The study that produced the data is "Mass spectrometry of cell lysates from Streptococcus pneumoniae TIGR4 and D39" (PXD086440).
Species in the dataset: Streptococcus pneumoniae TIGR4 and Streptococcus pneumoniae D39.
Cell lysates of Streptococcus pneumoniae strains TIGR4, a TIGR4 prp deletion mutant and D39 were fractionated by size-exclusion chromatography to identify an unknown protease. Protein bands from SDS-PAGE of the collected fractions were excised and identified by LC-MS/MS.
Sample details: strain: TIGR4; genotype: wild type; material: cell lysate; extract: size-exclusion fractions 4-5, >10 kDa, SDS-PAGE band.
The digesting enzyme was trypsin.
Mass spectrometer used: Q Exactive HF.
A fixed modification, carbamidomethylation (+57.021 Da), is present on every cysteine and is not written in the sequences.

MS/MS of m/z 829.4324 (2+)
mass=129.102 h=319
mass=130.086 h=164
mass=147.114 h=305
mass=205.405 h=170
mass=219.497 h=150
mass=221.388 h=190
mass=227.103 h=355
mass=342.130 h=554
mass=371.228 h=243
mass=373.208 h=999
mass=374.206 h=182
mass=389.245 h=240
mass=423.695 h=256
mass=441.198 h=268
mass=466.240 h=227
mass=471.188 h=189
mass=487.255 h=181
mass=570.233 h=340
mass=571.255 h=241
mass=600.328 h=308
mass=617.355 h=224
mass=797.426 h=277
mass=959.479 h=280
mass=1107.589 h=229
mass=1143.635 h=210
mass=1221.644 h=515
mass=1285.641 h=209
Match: DREGIM(ox)QLVINPEK, 0.90
Modified residues: oxidation on M6; Calculated monoisotopic mass: 1656.8505 Da; Intensity explained: 39%; Backbone bonds with an ion: 6 of 13; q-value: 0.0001; Species: Streptococcus pneumoniae; Neutral mass: 1656.850 Da
Annotated peaks: 129.102 y1-H2O; 130.086 y1-NH3; 147.114 y1; 373.208 y3; 423.695 b7^2; 487.255 y4; 600.328 y5; 959.479 b8; 1285.641 b11